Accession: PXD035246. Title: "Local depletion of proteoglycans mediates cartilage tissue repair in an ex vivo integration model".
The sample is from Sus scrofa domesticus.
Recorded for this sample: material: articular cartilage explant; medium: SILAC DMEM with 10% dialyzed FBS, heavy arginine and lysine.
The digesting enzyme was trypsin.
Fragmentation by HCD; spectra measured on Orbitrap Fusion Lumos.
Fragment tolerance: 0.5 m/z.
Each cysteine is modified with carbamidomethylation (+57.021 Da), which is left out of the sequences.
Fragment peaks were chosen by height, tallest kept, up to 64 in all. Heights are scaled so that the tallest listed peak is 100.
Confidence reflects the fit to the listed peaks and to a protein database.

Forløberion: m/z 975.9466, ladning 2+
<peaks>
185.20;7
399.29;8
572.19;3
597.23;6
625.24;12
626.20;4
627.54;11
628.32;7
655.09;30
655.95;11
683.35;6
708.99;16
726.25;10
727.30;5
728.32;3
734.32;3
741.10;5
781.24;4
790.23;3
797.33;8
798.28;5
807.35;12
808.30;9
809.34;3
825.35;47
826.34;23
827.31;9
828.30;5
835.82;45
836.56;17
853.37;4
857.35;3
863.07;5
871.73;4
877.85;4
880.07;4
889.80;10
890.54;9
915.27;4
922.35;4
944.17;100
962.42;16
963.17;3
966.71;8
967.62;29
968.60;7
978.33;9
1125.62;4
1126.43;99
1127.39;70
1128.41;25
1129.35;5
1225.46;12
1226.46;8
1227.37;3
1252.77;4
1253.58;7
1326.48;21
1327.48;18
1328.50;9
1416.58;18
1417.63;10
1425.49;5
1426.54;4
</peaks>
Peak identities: 185.20 [y_1 +R(+10.01)], 399.29 [y_3 +VD], 828.30 [y_7], 915.27 [y_8 +S], 1126.43 [y_10 +PN], 1225.46 [y_11 +V], 1326.48 [y_12 +T], 1425.49 [y_13 +V], 625.24 [b_5], 726.25 [b_6 +T], 825.35 [b_7 +V], 922.35 [b_8 +P], 807.35 [b_7-H2O], 597.23 [a_5], 797.33 [a_7], 655.09 [b_12^2+ or y_12-H2O^2+], 727.30 [b_6 13C], 826.34 [b_7 13C], 1127.39 [y_10 13C], 1226.46 [y_11 13C], 1327.48 [y_12 13C], 1426.54 [y_13 13C]
Call: K(+8.01)DNCVTVPNSGQEDVDR(+10.01)
Assignment confidence: secure
Runners-up: none in contention
Chemical formula: C64[13C]12H125N19[15N]6O32S | Mass error: -4.2 ppm | Backbone bonds with an ion: 9 of 16 | Source protein: Cartilage oligomeric matrix protein (COMP, A0A8D2BJ94) | Precursor neutral mass: 1949.879 Da | Residues whose order the peaks leave open: K1-C4, G11-D14, V15-D16